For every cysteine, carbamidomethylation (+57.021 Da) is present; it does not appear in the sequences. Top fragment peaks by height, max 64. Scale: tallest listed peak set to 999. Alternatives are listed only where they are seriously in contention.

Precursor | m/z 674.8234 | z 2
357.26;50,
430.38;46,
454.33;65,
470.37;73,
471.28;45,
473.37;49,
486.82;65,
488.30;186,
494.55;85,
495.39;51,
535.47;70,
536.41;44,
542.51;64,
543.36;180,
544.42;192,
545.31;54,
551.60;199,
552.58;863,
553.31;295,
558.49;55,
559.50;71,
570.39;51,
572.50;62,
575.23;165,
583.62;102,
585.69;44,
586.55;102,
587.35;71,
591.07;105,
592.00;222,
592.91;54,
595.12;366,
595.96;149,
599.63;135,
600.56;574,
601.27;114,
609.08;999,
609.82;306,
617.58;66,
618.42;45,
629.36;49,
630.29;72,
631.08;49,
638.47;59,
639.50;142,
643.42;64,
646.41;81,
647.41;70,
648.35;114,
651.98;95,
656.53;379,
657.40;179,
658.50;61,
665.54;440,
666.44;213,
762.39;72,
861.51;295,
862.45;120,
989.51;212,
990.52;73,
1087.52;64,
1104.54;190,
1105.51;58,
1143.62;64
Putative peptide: MGDKSENVQDLL (confidence 0.99)
Explained intensity: 27%
Backbone bonds with an ion: 5 of 11
Protein match: Heat shock 70 kDa protein 1A (HSPA1A, P0DMV8)
Species: Homo sapiens
Precursor neutral mass: 1347.632 Da
Residues the ladder does not order: M1-E6
Marked peaks: 600.56 is y11-H2O++ or b11-H2O++, 665.54 is prec-H2O++, 861.51 is b8+, 989.51 is b9+, 1104.54 is b10+, 488.30 is y4+, 862.45 is b8+ iso1, 648.35 is b6+, 990.52 is b9+ iso1, 470.37 is y4-H2O+, 630.29 is b6-H2O+, 762.39 is b7+, 1087.52 is b10-NH3+, 1143.62 is y10-NH3+, 1105.51 is b10+ iso1, 570.39 is y5-NH3+

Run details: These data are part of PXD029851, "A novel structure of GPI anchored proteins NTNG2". organism=Homo sapiens. The study examines which ethanolamine-phosphate on the GPI glycan (on the second or third mannose) bridges the GPI-anchored protein NTNG2. HA-tagged NTNG2 expressed in Expi293F cells was released by PI-PLC, purified, and its C-terminal GPI-linked peptide was characterised by LC-MS/MS. A single run is deposited. HA-NTNG2 expressed in Expi293F cells, released by PI-PLC, affinity-purified, SDS-PAGE, in-gel chymotrypsin digestion; nano reversed-phase C18 LC-MS/MS on LTQ Orbitrap Velos. Proteolysis: chymotrypsin. The mass spectrometer was LTQ Orbitrap Velos. MS2 resolution: low (0.5 m/z tolerance).